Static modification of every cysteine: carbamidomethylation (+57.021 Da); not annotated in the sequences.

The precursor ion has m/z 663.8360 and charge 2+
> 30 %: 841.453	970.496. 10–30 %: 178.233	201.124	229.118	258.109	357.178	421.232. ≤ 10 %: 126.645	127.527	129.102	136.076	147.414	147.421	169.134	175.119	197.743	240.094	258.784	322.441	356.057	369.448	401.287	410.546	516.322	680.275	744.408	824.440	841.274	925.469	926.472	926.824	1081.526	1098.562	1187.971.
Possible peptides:
  DLQEPNNDIIR, very high
Modified residues: none
Molecular formula: C55H91N17O21
Monoisotopic mass: 1325.6575 Da
Precursor error: -0.1 ppm
Cleavages seen: 7 of 10
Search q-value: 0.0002
Protein match: Microtubule-associated protein 1A-like (LOC113508695, A0A7E5X2Y6)
Species: Trichoplusia ni
Observed mass: 1325.657 Da
Order not shown by the fragments: D1-L2
Ion assignments:
y1	175.119
a2	201.124
b2	229.118
internal-QE	258.109
b3	357.178
y3	401.287
y7++	421.232
y4	516.322
y6	744.408
y7-NH3	824.440
y7	841.453
y8	970.496
y9-NH3	1081.526
y9	1098.562

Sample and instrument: Species listed for the study: Spodoptera frugiperda and Trichoplusia ni. Sample conditions: strain: High Five; material: cells; extract: tryptic peptides, high pH reversed-phase prefractionated; method: MaxQuant Andromeda peak list, HCD FTMS. Digestion: trypsin. Peaks come from MaxQuant's processed lists, in which most multiply charged fragments are given as 1+.